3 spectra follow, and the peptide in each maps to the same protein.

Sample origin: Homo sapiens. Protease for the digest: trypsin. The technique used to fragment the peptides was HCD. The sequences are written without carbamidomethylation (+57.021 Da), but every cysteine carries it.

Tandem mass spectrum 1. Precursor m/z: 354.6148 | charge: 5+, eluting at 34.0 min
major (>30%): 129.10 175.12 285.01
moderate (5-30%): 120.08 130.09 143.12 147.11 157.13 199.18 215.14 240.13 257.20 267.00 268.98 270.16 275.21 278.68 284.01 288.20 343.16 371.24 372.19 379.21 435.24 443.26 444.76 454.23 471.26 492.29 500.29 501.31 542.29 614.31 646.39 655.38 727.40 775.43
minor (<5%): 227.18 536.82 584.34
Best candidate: ILKDNLAILEKQDKK (confidence 99%)
What each peak is:
- y1-H2O, 129.10
- y1-NH3, 130.09
- y1, 147.11
- a2, 199.18
- b2, 227.18
- y2-H2O, 257.20
- y2, 275.21
- DNL internal, 343.16
- KQD internal, 372.19
- y6-H2O^2+, 379.21
- y7^2+, 444.76
- LKDN internal, 471.26
- y8-H2O^2+, 492.29
- y4-H2O, 500.29
- y8^2+, 501.31
- y9^2+, 536.82
- b5, 584.34
- y5, 646.39
- y6, 775.43

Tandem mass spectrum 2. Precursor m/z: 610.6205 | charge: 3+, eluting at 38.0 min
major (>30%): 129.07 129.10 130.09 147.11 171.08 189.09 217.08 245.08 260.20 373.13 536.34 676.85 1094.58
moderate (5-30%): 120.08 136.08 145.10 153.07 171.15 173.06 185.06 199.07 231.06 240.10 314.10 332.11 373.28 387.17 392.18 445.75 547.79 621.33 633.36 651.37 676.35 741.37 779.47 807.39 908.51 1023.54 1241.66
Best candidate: TDDEQFADEKN[Deamidated]YLIK (confidence 99%)
What each peak is:
- F immonium, 120.08
- y1-H2O, 129.10
- y1-NH3, 130.09
- Y immonium, 136.08
- y1, 147.11
- a2, 189.09
- b2-H2O, 199.07
- b2, 217.08
- DD internal, 231.06
- DE internal, 245.08
- y2, 260.20
- b3-H2O, 314.10
- b3, 332.11
- DEQ internal, 373.13
- y3, 373.28
- N[Deamidated]YL internal, 392.18
- y7-H2O^2+, 445.75
- y4, 536.34
- y9^2+, 547.79
- y10^2+, 621.33
- y5, 651.37
- y11-H2O^2+, 676.35
- y11-NH3^2+, 676.85
- y12-NH3^2+, 741.37
- y6, 779.47
- y13^2+, 807.39
- y7, 908.51
- y8, 1023.54
- y9, 1094.58

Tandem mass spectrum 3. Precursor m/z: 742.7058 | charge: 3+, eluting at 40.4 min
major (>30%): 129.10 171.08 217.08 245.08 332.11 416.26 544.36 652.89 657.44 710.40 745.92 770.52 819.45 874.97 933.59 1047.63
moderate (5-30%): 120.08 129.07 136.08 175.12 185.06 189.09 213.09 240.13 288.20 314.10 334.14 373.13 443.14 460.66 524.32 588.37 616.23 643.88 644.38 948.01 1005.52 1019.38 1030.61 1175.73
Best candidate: TDDEQFADEKNYLIKQIR (confidence 99%)
What each peak is:
- F immonium, 120.08
- Y immonium, 136.08
- y1, 175.12
- a2, 189.09
- b2, 217.08
- DE internal, 245.08
- y2, 288.20
- b3-H2O, 314.10
- b3, 332.11
- FAD internal, 334.14
- DEQ internal, 373.13
- y3, 416.26
- b4-H2O, 443.14
- y8^2+, 524.32
- y4, 544.36
- y9^2+, 588.37
- y10-H2O^2+, 643.88
- y10-H2O^2+ 13C, 644.38
- y10^2+, 652.89
- y5, 657.44
- y11^2+, 710.40
- y12^2+, 745.92
- y6, 770.52
- y13^2+, 819.45
- y14-NH3^2+, 874.97
- y7, 933.59
- y15^2+, 948.01
- y16^2+, 1005.52
- y8-NH3, 1030.61
- y8, 1047.63
- y9, 1175.73

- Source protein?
  Calcium-binding protein 39-like (CAB39L, Q9H9S4).

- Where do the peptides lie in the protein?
  ILKDNLAILEKQDKK (20-34), TDDEQFADEKNYLIK (313-327), TDDEQFADEKNYLIKQIR (313-330).

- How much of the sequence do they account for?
  They cover 33 of 337 residues (10%).